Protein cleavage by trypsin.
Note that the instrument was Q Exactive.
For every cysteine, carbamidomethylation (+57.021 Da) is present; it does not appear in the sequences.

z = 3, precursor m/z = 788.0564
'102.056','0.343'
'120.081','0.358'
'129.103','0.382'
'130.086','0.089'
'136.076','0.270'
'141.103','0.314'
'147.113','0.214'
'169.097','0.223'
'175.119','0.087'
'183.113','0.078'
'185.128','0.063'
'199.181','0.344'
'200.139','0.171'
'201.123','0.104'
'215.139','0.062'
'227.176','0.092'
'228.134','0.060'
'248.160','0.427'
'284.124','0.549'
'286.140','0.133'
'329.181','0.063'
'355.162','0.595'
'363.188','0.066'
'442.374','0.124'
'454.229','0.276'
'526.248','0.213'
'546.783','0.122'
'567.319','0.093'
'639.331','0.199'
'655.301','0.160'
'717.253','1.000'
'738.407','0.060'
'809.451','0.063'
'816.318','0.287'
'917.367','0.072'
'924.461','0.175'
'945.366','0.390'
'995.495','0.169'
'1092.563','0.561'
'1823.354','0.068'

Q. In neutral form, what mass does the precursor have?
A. 2361.147 Da; that is (m/z − 1.00728) times 3.

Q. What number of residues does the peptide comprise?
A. Peptide length = 23 residues.

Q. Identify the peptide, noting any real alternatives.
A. LLPDGSMGGDVEVPADAVLYDTK
Probability: 99%
Competing matches: none found

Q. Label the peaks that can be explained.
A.
ion	m/z
y1	147.113
y2	248.160
y3	363.188
y4	526.248
y5	639.331
y6	738.407
y7	809.451
y8	924.461
y9	995.495
y10	1092.563
y10(2+)	546.783
b2	227.176
y1-H2O	129.103
y1-NH3	130.086
y8-NH3(2+)	454.229
a2	199.181
internal-PAD	284.124
internal-DAV	286.140
internal-PADA	355.162
imm E	102.056
imm Y	136.076

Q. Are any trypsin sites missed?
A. Zero missed sites.

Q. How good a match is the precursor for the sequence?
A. By calculation the m/z is 788.0543, which means an error of +2.7 ppm.

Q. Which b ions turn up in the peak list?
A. b2.